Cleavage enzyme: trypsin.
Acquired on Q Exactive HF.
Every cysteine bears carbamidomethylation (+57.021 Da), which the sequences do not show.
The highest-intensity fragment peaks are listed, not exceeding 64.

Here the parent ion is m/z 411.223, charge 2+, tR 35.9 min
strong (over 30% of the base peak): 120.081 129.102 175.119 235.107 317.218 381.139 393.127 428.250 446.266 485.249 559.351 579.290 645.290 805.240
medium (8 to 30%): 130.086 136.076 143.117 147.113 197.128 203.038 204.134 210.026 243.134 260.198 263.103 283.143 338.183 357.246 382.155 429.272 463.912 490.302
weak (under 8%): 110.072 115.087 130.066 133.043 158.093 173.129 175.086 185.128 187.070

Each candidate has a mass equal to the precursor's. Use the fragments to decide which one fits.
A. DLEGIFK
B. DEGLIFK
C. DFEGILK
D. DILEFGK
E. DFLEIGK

DFLEIGK, option E.

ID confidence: 0.99
Assigned peaks:
mz,ion
120.081,immonium F
129.102,y1-H2O
130.086,y1-NH3
147.113,y1
204.134,y2
235.107,a2
263.103,b2
317.218,y3
428.250,y4-H2O
446.266,y4
559.351,y5